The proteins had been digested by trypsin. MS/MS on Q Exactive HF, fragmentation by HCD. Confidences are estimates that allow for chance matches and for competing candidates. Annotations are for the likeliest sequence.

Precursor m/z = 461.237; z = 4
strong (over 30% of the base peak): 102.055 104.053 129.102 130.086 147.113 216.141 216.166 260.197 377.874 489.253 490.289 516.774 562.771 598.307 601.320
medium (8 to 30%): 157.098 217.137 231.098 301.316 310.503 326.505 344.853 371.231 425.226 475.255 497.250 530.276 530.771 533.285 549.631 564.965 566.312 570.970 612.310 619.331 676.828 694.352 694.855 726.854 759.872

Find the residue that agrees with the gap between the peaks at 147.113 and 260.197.
Subtraction gives 113.084, which matches the residue mass of leucine or isoleucine (L/I) (113.084).

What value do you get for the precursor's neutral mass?
Subtract 1.00728 from the m/z and multiply the result by 4: 1840.919 Da.

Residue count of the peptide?
A total of 14 residues.

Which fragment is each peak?
147.11: y(1) +K
260.20: y(2) +L
490.29: y(4) +TE
619.33: y(5) +E
497.25: y(8)++ +QM[+15.9949]V
570.97: y(13)+++
530.28: b(4)
425.23: b(6)++ +YR
489.25: b(7)++ +Q
326.51: b(7)+++
562.77: b(8)++ +M[+15.9949]
612.31: b(9)++ +V
676.83: b(10)++ +E
129.10: y(1)-H2O
130.09: y(1)-NH3
371.23: y(3)-H2O
601.32: y(5)-H2O
217.14: a(2)
231.10: internal-ET
102.06: Imm-E
104.05: Imm-M

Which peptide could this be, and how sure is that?
1. MIREYRQM[+15.9949]VETELK (95%)

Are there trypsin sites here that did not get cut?
Missed after R3 and R6; count 2.

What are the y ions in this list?
y1, y2, y4, y5, y8 and y13.